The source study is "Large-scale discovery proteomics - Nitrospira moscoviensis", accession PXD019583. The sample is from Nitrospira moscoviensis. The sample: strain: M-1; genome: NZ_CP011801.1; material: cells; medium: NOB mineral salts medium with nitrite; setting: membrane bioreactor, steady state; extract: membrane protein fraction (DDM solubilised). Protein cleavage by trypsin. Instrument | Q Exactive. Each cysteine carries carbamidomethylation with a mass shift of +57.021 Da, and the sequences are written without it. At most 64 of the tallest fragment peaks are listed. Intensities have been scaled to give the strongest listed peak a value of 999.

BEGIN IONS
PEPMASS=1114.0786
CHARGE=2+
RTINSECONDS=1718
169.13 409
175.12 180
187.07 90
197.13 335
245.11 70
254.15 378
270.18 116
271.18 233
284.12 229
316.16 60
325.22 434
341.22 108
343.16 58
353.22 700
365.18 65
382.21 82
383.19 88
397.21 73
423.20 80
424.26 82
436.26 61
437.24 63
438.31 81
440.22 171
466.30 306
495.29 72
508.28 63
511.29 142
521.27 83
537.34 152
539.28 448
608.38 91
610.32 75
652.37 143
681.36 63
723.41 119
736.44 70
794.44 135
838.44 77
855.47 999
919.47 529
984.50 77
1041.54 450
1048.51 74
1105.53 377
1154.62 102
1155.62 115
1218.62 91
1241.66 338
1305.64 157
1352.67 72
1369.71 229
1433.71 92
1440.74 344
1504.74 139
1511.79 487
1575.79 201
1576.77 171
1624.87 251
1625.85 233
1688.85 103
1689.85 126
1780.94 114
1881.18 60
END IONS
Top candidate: GEPVGVIAAQSIGEPGTQLTM[+15.9949]R (prob. 99%)
Calculated mass: 2226.1314 Da
Mass error: +5.0 ppm
Backbone bonds with an ion: 15 of 21
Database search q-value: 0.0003
Protein: DNA-directed RNA polymerase subunit beta' (rpoC, A0A0K2G9J9)
Order not fixed by the main ion series: G1-E2, P15-L19, T20-M21
Peaks accounted for: y8-CH4SO at 855.47, int. PVGV at 353.22, y8 at 919.47, y15-CH4SO at 1511.79, y10-CH4SO at 1041.54, b6 at 539.28, int. PVG at 254.15, y10 at 1105.53, y14-CH4SO at 1440.74, y12-CH4SO at 1241.66, int. PVGVI at 466.30, y16-CH4SO at 1624.87, b3 at 284.12, y13-CH4SO at 1369.71, y15 at 1575.79, y1 at 175.12, b5 at 440.22, y12 at 1305.64, int. PVGVIA at 537.34, b7 at 652.37, a6 at 511.29, y14 at 1504.74, b9 at 794.44, y16 iso1 at 1689.85, b8 at 723.41, int. GVI at 270.18, y11-CH4SO iso1 at 1155.62, int. GVIA at 341.22, y16 at 1688.85, y11-CH4SO at 1154.62, y13 at 1433.71, y11 at 1218.62, b2 at 187.07, b4 at 383.19, b6-H2O at 521.27, y3 at 423.20, y9 at 1048.51, int. IGEP at 397.21, b4-H2O at 365.18